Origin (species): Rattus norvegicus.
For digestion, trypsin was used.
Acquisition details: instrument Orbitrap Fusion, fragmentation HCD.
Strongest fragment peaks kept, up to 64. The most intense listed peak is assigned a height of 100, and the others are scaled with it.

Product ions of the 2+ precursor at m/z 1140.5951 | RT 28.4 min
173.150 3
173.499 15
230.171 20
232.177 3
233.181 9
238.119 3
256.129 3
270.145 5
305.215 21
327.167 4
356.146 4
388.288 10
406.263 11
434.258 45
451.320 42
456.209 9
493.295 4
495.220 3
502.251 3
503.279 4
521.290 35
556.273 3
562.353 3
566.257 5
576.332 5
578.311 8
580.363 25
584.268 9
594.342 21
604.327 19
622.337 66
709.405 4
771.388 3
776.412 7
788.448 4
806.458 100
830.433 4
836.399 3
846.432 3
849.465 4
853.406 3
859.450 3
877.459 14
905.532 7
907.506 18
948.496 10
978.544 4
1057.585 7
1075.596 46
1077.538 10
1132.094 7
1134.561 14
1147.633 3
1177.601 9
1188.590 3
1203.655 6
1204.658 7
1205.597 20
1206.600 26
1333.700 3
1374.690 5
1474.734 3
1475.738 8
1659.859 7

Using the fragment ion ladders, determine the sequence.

A neutral mass of 2279.176 Da follows from the precursor at m/z 1140.5951 with charge 2+.

With water plus a proton (19.018) as the starting point, the y ladder from the C-terminus reads:
y1 451.320: +432.302 = K(+304.21)
y2 580.363: +129.043 = E
y3 709.405: +129.042 = E
y4 806.458: +97.053 = P
y5 907.506: +101.048 = T
y6 978.544: +71.038 = A
y7 1075.596: +97.052 = P
y 1203.655: +128.059 = a mass that would fit Q, or A + G
The whole peptide (MH+) lies 1076.53 above the last y ion, matching a gap (residues unknown)

b ladder from the N-terminus, baseline proton = 1.007:
b1 434.258: +433.251 = E with the terminal +304.21
b2 521.290: +87.032 = S
b3 622.337: +101.047 = T
b5 776.412: +154.075 = a mass that would fit G + P
b6 877.459: +101.047 = T
b7 948.496: +71.037 = A
b8 1077.538: +129.042 = E
b9 1134.561: +57.023 = G
b10 1205.597: +71.036 = A
b 1474.734: +269.137 = a gap (residues unknown)

These steps get as far as [TMTpro]-EST<gap 154.075>TAEGAPATPEEK[TMTpro], leaving the gaps open.

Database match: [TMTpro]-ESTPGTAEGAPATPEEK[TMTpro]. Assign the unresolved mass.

154.075 = PG (calculated 154.074)
Its calculated mass is 2279.178 Da, and the precursor gives 2279.176.

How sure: firm, 99%
Peak assignments: 806.46 = y_4, 622.34 = b_3, 1075.60 = y_7, 434.26 = b_1, 451.32 = y_1, 521.29 = b_2, 1206.60 = b_10 M+1, 580.36 = y_2, 305.22 = intact tag, 594.34 = a_3, 1205.60 = b_10, 604.33 = b_3-18, 907.51 = y_5, 1134.56 = b_9, 877.46 = b_6, 406.26 = a_1, 1077.54 = b_8, 948.50 = b_7, 1177.60 = a_10, 456.21 = int PGTAE, 1204.66 = y_9 M+1, 776.41 = b_5, 1057.59 = y_7-18, 1132.09 = parent-17^2+, 1203.66 = y_9, 270.15 = int PAT, 849.47 = a_6, 493.30 = a_2, 503.28 = b_2-18, 709.41 = y_3, 356.15 = int PEE, 327.17 = int PGTA, 978.54 = y_6, 788.45 = y_4-18, 256.13 = int TPG, 859.45 = b_6-18, 1474.73 = b_13, 238.12 = int TPG-18, 562.35 = y_2-18